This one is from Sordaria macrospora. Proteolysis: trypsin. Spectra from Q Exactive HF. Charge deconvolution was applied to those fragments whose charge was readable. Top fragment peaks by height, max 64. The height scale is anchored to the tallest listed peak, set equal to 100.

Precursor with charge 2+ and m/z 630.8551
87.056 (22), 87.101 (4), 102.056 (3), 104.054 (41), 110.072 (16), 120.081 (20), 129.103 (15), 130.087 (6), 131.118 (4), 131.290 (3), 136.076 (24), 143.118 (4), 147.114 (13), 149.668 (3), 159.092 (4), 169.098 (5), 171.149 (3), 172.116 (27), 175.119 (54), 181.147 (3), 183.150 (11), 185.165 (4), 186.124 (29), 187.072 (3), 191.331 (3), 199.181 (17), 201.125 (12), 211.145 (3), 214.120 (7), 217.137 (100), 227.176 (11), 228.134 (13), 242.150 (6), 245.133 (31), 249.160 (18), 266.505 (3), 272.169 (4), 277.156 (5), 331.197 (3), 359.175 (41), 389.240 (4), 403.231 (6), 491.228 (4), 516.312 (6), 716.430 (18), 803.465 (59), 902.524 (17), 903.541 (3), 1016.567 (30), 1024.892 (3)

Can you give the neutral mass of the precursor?
1259.696 Da, i.e. (m/z − 1.00728) × 2.

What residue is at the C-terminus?
R = arginine.

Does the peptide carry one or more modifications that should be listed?
The answer is no.

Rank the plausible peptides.
MLNVSSLIIDR
Estimated probability: 0.99

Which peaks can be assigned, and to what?
  175.119 y1
  403.231 y3
  516.312 y4
  716.430 y6
  803.465 y7
  902.524 y8
  1016.567 y9
  245.133 b2
  359.175 b3
  217.137 a2
  186.124 int NV-CO
  199.181 int LI-CO
  201.125 int SL
  214.120 int NV
  227.176 int LI
  228.134 int LN
  87.056 imm N
  104.054 imm M

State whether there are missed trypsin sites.
Missed sites: 0.

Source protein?
FAD/NAD(P)-binding domain-containing protein (SMACR_05687, A0A8S8ZW16), residues 240 to 250.